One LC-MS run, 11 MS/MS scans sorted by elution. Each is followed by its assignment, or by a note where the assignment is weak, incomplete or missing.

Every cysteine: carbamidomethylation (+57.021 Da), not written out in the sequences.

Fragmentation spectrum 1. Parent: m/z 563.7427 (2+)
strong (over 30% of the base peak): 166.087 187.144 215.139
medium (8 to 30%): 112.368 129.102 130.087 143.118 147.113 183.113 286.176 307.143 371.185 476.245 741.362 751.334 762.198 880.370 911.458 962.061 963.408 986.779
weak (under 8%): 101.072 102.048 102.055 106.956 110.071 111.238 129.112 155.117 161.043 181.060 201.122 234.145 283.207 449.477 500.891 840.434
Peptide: VM(ox)EECLDSK (confidence 85%)
Elemental formula: C44H75N11O19S2
Calculated mass: 1125.4682 Da
Matched intensity: 16%
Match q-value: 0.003
Assigned peaks:
- 102.055: imm(E)
- 129.102: y1-H2O
- 130.087: y1-NH3
- 147.113: y1
- 183.113: b2-CH4SO
- 234.145: y2
- 751.334: y6
- 880.370: y7
- 963.408: y8-CH4SO

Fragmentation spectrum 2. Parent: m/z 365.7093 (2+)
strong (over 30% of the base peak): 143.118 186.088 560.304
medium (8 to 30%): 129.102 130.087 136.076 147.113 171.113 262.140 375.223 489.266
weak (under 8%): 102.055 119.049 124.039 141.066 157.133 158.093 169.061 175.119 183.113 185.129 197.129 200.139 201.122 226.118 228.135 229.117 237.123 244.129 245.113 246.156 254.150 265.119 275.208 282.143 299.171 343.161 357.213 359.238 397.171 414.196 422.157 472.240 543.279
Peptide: GLANLDK (confidence 90%)
Elemental formula: C31H55N9O11
Calculated mass: 729.4021 Da
Matched intensity: 83%
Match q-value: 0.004
Assigned peaks:
- 129.102: y1-H2O
- 130.087: y1-NH3
- 143.118: a2
- 147.113: y1
- 157.133: internal-LA-CO
- 158.093: internal-AN-CO
- 171.113: b2
- 185.129: internal-LA
- 186.088: internal-AN
- 200.139: internal-NL-CO
- 201.122: internal-LD-CO
- 228.135: internal-NL
- 229.117: internal-LD
- 244.129: y2-H2O
- 245.113: y2-NH3
- 262.140: y2
- 299.171: internal-LAN
- 343.161: internal-NLD
- 357.213: y3-H2O
- 375.223: y3
- 414.196: internal-ANLD
- 472.240: y4-NH3
- 489.266: y4
- 543.279: y5-NH3
- 560.304: y5

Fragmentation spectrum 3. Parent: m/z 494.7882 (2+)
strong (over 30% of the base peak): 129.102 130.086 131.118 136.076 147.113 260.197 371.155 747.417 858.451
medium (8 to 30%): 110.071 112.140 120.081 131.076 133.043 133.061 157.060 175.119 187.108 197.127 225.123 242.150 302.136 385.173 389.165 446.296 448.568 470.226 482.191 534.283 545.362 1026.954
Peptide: LQSDVSVLK (confidence 95%)
Elemental formula: C43H77N11O15
Calculated mass: 987.5601 Da
Matched intensity: 49%
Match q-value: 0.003
Assigned peaks:
- 129.102: y1-H2O
- 130.086: y1-NH3
- 147.113: y1
- 225.123: b2-NH3
- 242.150: b2
- 260.197: y2
- 302.136: internal-SDV
- 389.165: internal-SDVS
- 446.296: y4
- 545.362: y5
- 747.417: y7
- 858.451: y8-NH3

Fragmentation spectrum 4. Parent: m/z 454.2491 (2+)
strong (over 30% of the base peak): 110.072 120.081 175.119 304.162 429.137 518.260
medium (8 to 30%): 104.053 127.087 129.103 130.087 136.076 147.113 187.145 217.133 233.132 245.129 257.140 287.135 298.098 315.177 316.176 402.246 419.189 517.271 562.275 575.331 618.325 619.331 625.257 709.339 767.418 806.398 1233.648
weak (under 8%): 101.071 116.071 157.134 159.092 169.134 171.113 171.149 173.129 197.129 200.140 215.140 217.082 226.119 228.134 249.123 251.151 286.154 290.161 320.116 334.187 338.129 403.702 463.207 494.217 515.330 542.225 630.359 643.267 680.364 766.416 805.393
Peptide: none found

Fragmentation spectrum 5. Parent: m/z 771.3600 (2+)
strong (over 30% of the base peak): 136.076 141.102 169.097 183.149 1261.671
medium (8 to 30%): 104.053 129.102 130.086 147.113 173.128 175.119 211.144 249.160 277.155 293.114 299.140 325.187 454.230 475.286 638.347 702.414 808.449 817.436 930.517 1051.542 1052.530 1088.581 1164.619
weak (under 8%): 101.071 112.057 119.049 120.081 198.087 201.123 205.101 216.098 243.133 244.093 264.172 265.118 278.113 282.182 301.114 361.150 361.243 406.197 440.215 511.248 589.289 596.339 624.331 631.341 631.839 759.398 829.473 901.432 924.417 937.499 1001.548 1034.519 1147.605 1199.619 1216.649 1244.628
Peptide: no peptide assigned

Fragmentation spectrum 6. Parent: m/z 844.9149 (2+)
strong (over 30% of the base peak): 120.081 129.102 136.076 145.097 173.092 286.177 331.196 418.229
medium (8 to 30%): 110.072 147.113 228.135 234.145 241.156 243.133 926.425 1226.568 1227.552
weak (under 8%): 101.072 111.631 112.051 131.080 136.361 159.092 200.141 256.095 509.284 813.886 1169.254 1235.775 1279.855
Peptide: TALLSNVDFM(ox)YSPSK (confidence 90%)
Elemental formula: C75H117N17O25S
Calculated mass: 1687.8127 Da
Matched intensity: 72%
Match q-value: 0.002
Assigned peaks:
- 120.081: imm(F)
- 129.102: y1-H2O
- 136.076: imm(Y)
- 145.097: a2
- 147.113: y1
- 173.092: b2
- 234.145: y2
- 286.177: b3
- 331.196: y3
- 418.229: y4
- 926.425: y8-CH4SO
- 1226.568: y11-CH4SO

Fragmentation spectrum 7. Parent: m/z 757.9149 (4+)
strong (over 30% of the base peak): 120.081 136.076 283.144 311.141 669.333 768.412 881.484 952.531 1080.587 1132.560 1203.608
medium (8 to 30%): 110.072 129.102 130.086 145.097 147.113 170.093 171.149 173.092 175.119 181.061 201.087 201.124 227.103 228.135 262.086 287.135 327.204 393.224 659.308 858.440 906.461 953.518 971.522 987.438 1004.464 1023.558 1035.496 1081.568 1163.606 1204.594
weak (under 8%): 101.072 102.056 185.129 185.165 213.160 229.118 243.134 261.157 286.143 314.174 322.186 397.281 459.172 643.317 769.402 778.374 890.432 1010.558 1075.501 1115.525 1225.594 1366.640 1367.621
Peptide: AELEALIKEDPLVTGVELHIAKPGDNTR (confidence 60%)
Assigned peaks:
- 102.056: imm(E)
- 110.072: imm(H)
- 173.092: a2
- 175.119: y1
- 201.087: b2
- 314.174: b3
- 659.308: y6
- 769.402: y7-H2O
- 858.440: y8
- 952.531: b18-NH3(2+)
- 953.518: y9-H2O
- 971.522: y9
Looks chimeric with: TANM(ox)GAALVFEAFR (2+), giving b3 287.135, y2 322.186, y3 393.224, y5 669.333, y7 881.484, y9 1023.558, y10 1080.587

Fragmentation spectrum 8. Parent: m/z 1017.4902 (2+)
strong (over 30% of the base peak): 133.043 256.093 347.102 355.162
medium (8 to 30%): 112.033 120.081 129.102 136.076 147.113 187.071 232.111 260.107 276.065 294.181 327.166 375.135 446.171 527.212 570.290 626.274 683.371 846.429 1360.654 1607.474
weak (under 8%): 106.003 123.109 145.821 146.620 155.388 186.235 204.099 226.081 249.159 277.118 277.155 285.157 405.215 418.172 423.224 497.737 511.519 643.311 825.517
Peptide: unknown

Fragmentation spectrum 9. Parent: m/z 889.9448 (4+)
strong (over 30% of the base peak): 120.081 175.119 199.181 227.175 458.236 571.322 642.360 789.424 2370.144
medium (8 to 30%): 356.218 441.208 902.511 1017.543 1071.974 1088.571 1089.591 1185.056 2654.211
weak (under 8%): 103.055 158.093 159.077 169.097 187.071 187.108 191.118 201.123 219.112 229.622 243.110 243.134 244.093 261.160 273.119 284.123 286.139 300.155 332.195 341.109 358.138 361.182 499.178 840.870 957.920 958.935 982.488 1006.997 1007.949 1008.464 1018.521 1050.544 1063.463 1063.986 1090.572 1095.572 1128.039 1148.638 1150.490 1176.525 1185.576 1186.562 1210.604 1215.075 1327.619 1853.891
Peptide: no peptide assigned
A peptide near this m/z would explain some peaks: LIEVGAFDHLDKIDATDASNQDVADLFAIPADR (4+), giving y1 175.119, b2 227.175, b3 356.218, y3 361.182, y4 458.236, y5 571.322, y6 642.360, y7 789.424, y8 902.511, y9 1017.543, y10 1088.571, b11 1210.604

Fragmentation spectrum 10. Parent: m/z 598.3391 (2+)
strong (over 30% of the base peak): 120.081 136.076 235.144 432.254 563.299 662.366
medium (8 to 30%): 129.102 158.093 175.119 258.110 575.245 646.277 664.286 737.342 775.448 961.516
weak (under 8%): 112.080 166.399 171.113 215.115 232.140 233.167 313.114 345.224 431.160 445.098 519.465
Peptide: unassigned

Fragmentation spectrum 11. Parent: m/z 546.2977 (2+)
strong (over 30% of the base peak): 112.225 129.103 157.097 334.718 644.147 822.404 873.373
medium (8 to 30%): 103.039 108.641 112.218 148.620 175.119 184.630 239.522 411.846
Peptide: no reliable match

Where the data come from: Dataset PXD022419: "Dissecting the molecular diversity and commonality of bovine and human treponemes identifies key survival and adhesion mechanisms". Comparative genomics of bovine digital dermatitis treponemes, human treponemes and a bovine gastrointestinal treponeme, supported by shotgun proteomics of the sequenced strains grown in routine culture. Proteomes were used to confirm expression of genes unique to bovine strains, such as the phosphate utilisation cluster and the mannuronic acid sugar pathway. Enzyme used for proteolysis: trypsin. Acquisition instrument: Q Exactive.